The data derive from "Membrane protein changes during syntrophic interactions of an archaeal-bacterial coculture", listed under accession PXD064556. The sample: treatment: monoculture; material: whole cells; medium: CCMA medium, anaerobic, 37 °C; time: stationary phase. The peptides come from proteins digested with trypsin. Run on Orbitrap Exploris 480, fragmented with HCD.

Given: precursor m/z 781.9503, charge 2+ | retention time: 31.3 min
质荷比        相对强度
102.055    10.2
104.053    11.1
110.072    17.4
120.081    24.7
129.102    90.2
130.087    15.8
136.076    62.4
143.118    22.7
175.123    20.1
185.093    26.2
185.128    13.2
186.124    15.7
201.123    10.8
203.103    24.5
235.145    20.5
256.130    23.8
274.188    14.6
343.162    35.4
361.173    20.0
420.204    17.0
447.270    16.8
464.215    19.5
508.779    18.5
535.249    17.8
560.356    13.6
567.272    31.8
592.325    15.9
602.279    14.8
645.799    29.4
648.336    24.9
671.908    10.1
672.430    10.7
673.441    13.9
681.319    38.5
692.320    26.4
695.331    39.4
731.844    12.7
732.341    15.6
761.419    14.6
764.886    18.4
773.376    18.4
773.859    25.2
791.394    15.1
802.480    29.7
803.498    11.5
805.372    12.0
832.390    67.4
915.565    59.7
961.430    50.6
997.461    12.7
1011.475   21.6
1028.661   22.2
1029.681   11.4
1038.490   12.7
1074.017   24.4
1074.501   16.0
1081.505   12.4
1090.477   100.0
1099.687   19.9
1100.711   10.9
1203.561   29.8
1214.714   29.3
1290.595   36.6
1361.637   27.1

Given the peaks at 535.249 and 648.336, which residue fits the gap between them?
The observed gap, 113.087, agrees with the residue mass of leucine or isoleucine (L/I), 113.084.

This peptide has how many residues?
The peptide is 14 residues long.

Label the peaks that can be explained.
y1-18 = 129.10, immonium Y = 136.08, y8 = 915.57, y7 = 802.48, y11 = 1214.71, b6 = 648.34, y10 = 1099.69, b4 = 464.22, b5 = 535.25, y4 = 447.27, y1-17 = 130.09, b7 = 761.42, y6 = 673.44, y5 = 560.36, immonium E = 102.06, y12^2 = 671.91

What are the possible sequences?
{"YGKDAILEILSGRK": 0.99}

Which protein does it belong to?
Threonine--tRNA ligase (thrS, Q6M057, Methanococcus maripaludis), residues 403 to 416.

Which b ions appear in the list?
b4, b5, b6 and b7.

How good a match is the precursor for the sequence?
The calculated m/z equals 781.9487; accordingly, the error equals +2.1 ppm.